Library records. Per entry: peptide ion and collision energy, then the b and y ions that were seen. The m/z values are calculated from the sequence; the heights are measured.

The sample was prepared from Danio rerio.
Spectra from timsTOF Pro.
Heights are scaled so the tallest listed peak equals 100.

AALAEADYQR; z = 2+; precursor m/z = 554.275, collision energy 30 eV
256.166 69 b3
466.241 30 y3
581.268 16 y4
642.309 15 b7
652.305 77 y5
781.348 100 y6
852.385 84 y7
965.469 36 y8

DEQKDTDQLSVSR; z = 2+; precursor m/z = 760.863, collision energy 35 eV
361.219 17 y3
373.135 16 b3
448.251 67 y4
561.336 12 y5
616.257 100 b5
689.394 42 y6
717.305 58 b6
804.421 12 y7
832.332 28 b7
905.469 47 y8
960.391 37 b8
1020.496 33 y9
1073.475 32 b9
1148.591 54 y10
1160.507 13 b10

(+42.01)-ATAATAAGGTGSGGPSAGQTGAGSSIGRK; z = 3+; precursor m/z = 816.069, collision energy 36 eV
286.140 40 b3
357.177 56 b4
360.235 37 y3
388.225 56 y8 2+
458.225 52 b5
467.259 82 y10 2+
473.319 67 y4
529.262 38 b6
559.799 64 y12 2+
595.318 53 y13 2+
600.299 63 b7
647.383 48 y6
657.320 21 b8
687.360 33 y15 2+
704.405 32 y7
714.342 14 b9
715.871 100 y16 2+
744.382 14 y17 2+
787.898 52 y18 2+
815.389 26 b10
816.408 53 y19 2+
832.464 41 y9
866.932 29 y20 2+
895.443 59 y21 2+
923.954 51 y22 2+
933.511 25 y10
959.472 74 y23 2+
994.991 12 y24 2+
1045.515 63 y25 2+
1061.570 48 y11
1081.033 42 y26 2+
1118.591 26 y12
1487.756 21 y17
1513.688 12 b19